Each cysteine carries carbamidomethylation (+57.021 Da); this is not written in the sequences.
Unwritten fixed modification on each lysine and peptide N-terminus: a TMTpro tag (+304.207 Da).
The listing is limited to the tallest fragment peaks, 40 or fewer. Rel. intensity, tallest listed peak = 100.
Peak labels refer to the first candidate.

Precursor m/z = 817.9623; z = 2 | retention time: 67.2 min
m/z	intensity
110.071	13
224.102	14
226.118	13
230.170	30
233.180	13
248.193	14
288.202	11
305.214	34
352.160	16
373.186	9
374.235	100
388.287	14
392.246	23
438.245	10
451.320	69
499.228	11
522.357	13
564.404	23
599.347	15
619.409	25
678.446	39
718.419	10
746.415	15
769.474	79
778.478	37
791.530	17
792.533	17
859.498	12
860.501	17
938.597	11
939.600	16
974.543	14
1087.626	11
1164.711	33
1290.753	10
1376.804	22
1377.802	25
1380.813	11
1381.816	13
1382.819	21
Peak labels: y1 +K (451.32); y2 +L (564.40); y3 +N (678.45); y4 +I (791.53); y5 +F (938.60); b3-H3PO4 (599.35); b4-H3PO4 (746.42); b5-H3PO4 (859.50); int. PQF (373.19); intact tag (305.21); y4 M+1 (792.53)
Call: S[Phospho]PQFINLK
Posterior probability: 0.99
PTMs: phosphorylation on S1 | Backbone bonds with an ion: 5 of 7 | Taxon: Homo sapiens

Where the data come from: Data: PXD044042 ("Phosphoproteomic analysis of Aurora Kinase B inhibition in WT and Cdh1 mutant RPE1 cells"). Organism: Homo sapiens. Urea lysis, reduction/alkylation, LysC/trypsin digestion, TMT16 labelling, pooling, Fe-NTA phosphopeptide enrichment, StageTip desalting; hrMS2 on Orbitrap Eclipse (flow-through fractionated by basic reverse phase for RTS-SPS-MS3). Sample conditions: strain: RPE1; material: cells; tmt mix: wild type and Cdh1 mutant, barasertib and untreated. Enzyme: trypsin. The mass spectrometer used was Orbitrap Eclipse, with HCD as the fragmentation method.